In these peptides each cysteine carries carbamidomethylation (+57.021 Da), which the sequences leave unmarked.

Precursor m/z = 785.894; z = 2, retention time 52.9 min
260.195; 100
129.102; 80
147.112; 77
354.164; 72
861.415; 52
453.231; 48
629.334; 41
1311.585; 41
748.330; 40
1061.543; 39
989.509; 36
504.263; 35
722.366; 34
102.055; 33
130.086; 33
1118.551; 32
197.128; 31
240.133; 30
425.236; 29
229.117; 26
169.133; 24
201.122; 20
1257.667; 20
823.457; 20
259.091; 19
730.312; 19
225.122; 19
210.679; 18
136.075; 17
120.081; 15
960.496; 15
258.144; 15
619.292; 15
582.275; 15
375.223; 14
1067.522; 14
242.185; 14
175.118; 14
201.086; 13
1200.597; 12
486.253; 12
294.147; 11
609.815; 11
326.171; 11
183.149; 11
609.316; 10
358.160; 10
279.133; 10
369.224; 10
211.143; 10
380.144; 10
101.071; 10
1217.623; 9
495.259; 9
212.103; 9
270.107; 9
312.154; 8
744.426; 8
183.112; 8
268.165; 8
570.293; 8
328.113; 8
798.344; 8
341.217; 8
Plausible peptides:
- (-17.03)-QLEVEKIEDEDLK	almost certain
Mods: cyclisation to pyroglutamate on the N-terminus | Elemental formula: C68H111N15O27 | Calculated monoisotopic mass: 1569.7774 Da | Explained intensity: 72% | Bonds covered: 11 of 12 | Protein match: Uncharacterized protein LOC116303316 (LOC116303316, A0A6P8IQK0) | Location: 101-113 | Measured neutral mass: 1569.773 Da | Order not shown by the fragments: Q1-L2
Identified fragments:
260.195; 100 (y(2))
129.102; 80 (y(1)-18)
147.112; 77 (y(1))
354.164; 72 (b(3))
861.415; 52 (y(7))
453.231; 48 (b(4))
629.334; 41 (n/a)
1311.585; 41 (b(11))
748.330; 40 (y(6))
1061.543; 39 (n/a)
989.509; 36 (y(8))
504.263; 35 (y(4))
722.366; 34 (n/a)
102.055; 33 (E immonium)
130.086; 33 (y(1)-17)
1118.551; 32 (y(9))
197.128; 31 (a(2))
240.133; 30 (internal EK-18)
425.236; 29 (a(4))
229.117; 26 (internal EV)
169.133; 24 (n/a)
201.122; 20 (internal EV-28)
1257.667; 20 (n/a)
823.457; 20 (b(7))
259.091; 19 (n/a)
730.312; 19 (y(6)-18)
225.122; 19 (b(2))
210.679; 18 (n/a)
136.075; 17 (n/a)
120.081; 15 (n/a)
960.496; 15 (n/a)
258.144; 15 (internal EK)
619.292; 15 (y(5))
582.275; 15 (b(5))
375.223; 14 (y(3))
1067.522; 14 (b(9))
242.185; 14 (y(2)-18)
175.118; 14 (n/a)
201.086; 13 (n/a)
1200.597; 12 (y(10)-17)
486.253; 12 (y(4)-18)
294.147; 11 (n/a)
609.815; 11 (y(10)^2+ isotope)
326.171; 11 (a(3))
183.149; 11 (n/a)
609.316; 10 (y(10)^2+)
358.160; 10 (internal EVE)
279.133; 10 (n/a)
369.224; 10 (n/a)
211.143; 10 (n/a)
380.144; 10 (n/a)
101.071; 10 (Q immonium)
1217.623; 9 (y(10))
495.259; 9 (y(8)^2+)
212.103; 9 (n/a)
270.107; 9 (n/a)
312.154; 8 (n/a)
744.426; 8 (n/a)
183.112; 8 (n/a)
268.165; 8 (n/a)
570.293; 8 (n/a)
328.113; 8 (n/a)
798.344; 8 (n/a)
341.217; 8 (n/a)

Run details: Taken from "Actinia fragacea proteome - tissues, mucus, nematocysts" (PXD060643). The origin of the sample is Actinia fragacea. Sample conditions: extract: SDT buffer protein extract, trypsin digest. The sample was digested using trypsin. Setup: Q Exactive HF, HCD.